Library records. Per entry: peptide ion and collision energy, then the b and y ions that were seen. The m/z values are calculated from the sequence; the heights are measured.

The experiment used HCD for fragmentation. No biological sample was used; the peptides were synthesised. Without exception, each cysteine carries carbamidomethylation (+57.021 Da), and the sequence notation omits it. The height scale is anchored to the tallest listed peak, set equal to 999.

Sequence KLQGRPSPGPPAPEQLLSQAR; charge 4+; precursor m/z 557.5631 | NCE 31
<peaks>
175.119 19 [y1]
231.127 5 [y4^2]
242.186 8 [b2]
246.156 25 [y2]
287.669 23 [y5^2]
340.198 13 [b10^3]
344.211 9 [y6^2]
370.245 5 [b3]
372.549 17 [b11^3]
374.215 58 [y3]
408.240 5 [y7^2]
428.579 10 [b13^3]
461.247 442 [y4]
471.593 20 [b14^3]
509.793 63 [b10^2]
514.279 7 [b15^3]
521.288 104 [y9^2]
551.974 20 [b16^3]
558.320 71 [b11^2]
574.331 440 [y5]
583.367 10 [b5]
593.838 999 [b12^2]
642.365 15 [b13^2]
687.415 215 [y6]
706.886 260 [b14^2]
767.452 7 [b7]
770.915 368 [b15^2]
815.473 102 [y7]
827.457 114 [b16^2]
921.526 9 [b9]
927.515 11 [b18^2]
944.516 30 [y8]
1041.569 15 [y9]
1186.669 14 [b12]
</peaks>

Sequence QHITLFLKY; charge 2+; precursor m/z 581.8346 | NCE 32
<peaks>
182.081 286 [y1]
266.125 448 [b2]
310.176 999 [y2]
379.209 291 [b3]
423.260 187 [y3]
480.257 76 [b4]
491.298 133 [b8^2]
517.805 120 [y8^2]
570.329 115 [y4]
593.341 176 [b5]
683.413 110 [y5]
740.409 410 [b6]
784.460 298 [y6]
853.493 160 [b7]
897.544 260 [y7]
1034.603 25 [y8]
</peaks>

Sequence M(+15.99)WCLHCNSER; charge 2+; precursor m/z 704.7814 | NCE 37
<peaks>
175.119 782 [y1]
304.162 159 [y2]
334.122 294 [b2]
401.667 370 [y6^2]
494.153 329 [b3]
505.237 238 [y4]
538.224 213 [y8^2]
631.264 92 [y9^2]
665.267 821 [y5]
802.326 999 [y6]
915.410 677 [y7]
1075.441 897 [y8]
</peaks>

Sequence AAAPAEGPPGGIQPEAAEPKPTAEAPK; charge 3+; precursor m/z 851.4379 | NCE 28
<peaks>
143.081 122 [b2]
147.113 107 [y1]
214.119 122 [b3]
244.166 317 [y2]
311.171 132 [b4]
315.203 133 [y3]
382.208 101 [b5]
469.769 123 [y9^2]
511.251 162 [b6]
568.273 184 [b7]
605.327 64 [y12^2]
713.383 134 [y7]
718.375 194 [y14^2]
782.404 90 [y15^2]
895.968 103 [y18^2]
938.531 267 [y9]
944.494 333 [y19^2]
993.021 999 [y20^2]
1021.531 850 [y21^2]
1067.573 103 [y10]
1086.053 162 [y22^2]
1121.571 112 [y23^2]
1138.610 98 [y11]
1170.098 129 [y24^2]
1435.743 164 [y14]
</peaks>

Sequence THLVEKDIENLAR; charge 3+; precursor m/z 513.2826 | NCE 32
<peaks>
175.119 525 [y1]
239.114 999 [b2]
246.156 106 [y2]
352.198 279 [b3]
359.240 134 [y3]
412.219 246 [b7^2]
451.266 92 [b4]
468.761 88 [b8^2]
473.283 395 [y4]
479.769 191 [y8^2]
533.282 100 [b9^2]
544.291 218 [y9^2]
580.309 140 [b5]
593.825 261 [y10^2]
602.326 619 [y5]
650.367 723 [y11^2]
715.410 285 [y6]
823.431 170 [b7]
830.437 444 [y7]
1087.574 119 [y9]
</peaks>